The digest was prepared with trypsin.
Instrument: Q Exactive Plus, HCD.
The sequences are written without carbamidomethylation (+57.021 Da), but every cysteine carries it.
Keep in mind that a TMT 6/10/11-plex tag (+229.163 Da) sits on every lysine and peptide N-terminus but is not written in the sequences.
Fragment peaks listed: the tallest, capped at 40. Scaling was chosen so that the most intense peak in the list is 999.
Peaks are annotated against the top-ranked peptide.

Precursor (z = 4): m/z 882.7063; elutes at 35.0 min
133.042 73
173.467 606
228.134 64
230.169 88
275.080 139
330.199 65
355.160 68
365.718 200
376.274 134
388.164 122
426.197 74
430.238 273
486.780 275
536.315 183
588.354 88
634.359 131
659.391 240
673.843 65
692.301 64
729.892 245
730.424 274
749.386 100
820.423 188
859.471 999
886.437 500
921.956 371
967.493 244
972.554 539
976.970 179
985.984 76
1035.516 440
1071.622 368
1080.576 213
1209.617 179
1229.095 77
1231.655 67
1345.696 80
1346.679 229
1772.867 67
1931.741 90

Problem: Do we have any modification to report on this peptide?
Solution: No, nothing to report.

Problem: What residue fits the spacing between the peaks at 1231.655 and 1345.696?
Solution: The two peaks differ by 114.041; this matches asparagine (N), residue mass 114.043.

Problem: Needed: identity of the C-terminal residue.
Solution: K (lysine).

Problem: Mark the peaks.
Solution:
133.042  immonium C(cam)
228.134  NI internal
230.169  whole tag
275.080  CN internal
355.160  PEQ internal
376.274  y1
388.164  CNI internal
426.197  QAPE internal
588.354  b4
634.359  y3
659.391  b5
673.843  y9^2
692.301  PEQAHE internal
730.424  b6
749.386  y4
820.423  y5
859.471  b7
886.437  y13^2
921.956  y14^2
967.493  y6
972.554  b8
976.970  y15-18^2
985.984  y15^2
1035.516  y16^2
1071.622  b9
1080.576  y7
1209.617  y8
1229.095  y19^2
1231.655  b10
1345.696  b11
1346.679  y9

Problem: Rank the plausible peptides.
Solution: VSTAAAELVCNIVQAPEQAHELFADEEK
Probability: 0.99

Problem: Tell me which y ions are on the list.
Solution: y1, y3, y4, y5, y6, y7, y8, y9, y13, y14, y15, y16 and y19.

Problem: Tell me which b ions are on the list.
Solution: b4, b5, b6, b7, b8, b9, b10 and b11.

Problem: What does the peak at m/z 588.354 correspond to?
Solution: The peak at m/z 588.354 comes from b4, that is, the first 4 residues (VSTA), charge 1+.